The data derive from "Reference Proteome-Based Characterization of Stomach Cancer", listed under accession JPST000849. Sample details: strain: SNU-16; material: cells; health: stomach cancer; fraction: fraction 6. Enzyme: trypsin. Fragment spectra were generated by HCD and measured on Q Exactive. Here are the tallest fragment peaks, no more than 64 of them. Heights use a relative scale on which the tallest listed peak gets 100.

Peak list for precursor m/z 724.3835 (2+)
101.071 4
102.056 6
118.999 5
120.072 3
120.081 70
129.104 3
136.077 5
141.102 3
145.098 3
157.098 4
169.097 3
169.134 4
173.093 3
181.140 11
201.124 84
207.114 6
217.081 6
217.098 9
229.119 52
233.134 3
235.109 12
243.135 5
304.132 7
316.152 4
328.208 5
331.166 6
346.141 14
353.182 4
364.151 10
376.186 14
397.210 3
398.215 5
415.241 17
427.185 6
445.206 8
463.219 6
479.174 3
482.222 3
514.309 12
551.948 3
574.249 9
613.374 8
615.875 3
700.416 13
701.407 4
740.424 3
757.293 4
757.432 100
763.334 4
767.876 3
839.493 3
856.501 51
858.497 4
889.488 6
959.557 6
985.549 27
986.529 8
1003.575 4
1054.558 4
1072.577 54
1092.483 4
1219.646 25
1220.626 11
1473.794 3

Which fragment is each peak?
| m/z | ion |
|---|---|
| 181.140 | y1 +R(+6) |
| 328.208 | y2 +F |
| 415.241 | y3 +S |
| 514.309 | y4 +V |
| 613.374 | y5 +V |
| 700.416 | y6 +S |
| 757.432 | y7 +G |
| 856.501 | y8 +V |
| 985.549 | y9 +E |
| 1072.577 | y10 +S |
| 1219.646 | y11 +F |
| 229.119 | b2 +DI |
| 376.186 | b3 +F |
| 463.219 | b4 +S |
| 398.215 | y3-NH3 |
| 1054.558 | y10-H2O |
| 445.206 | b4-H2O |
| 574.249 | b5-H2O |
| 201.124 | a2 |
| 129.104 | internal VG-CO |
| 157.098 | internal VG |
| 207.114 | internal FS-CO |
| 217.081 | internal SE |
| 217.098 | internal FS-H2O |
| 235.109 | internal FS |
| 316.152 | internal SEV |
| 346.141 | internal FSE-H2O |
| 364.151 | internal FSE |
| 102.056 | immonium E |
| 120.081 | immonium F |

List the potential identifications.
DIFSEVGSVVSFR(+6) (confidence 99%)

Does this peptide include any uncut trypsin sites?
No.